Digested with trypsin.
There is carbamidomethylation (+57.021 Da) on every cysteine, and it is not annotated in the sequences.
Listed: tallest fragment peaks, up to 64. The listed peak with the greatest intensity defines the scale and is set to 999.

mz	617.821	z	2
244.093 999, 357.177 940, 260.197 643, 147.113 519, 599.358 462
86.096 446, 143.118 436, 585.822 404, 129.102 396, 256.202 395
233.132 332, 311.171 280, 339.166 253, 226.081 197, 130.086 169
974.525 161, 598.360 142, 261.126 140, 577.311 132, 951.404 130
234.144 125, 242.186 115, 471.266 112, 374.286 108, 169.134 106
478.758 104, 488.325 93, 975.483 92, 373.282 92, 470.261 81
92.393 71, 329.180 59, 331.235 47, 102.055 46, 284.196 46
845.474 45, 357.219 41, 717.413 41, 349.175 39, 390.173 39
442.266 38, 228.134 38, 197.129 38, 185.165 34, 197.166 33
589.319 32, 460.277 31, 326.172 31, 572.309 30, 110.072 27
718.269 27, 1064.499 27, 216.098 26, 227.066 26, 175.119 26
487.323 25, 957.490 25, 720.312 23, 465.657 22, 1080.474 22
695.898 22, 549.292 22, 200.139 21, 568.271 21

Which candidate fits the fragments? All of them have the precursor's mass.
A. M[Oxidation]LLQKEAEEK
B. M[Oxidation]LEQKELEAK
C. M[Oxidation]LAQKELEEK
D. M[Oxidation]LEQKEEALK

M[Oxidation]LEQKEEALK, listed as D. Counting the matched b and y ions gives 3 for A, 8 for B, 3 for C and 10 for D.

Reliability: 0.99
Explained peaks: 86.096 [immonium L/I], 102.055 [immonium E], 129.102 [y1-H2O], 130.086 [y1-NH3], 147.113 [y1], 197.129 [b2-CH4SO], 233.132 [a2], 242.186 [y2-H2O], 260.197 [y2], 261.126 [b2], 326.172 [b3-CH4SO], 331.235 [y3], 390.173 [b3], 442.266 [y4-H2O], 460.277 [y4], 478.758 [y8-H2O 2+], 585.822 [precursor-CH4SO 2+], 589.319 [y5], 717.413 [y6], 845.474 [y7], 957.490 [y8-NH3], 974.525 [y8]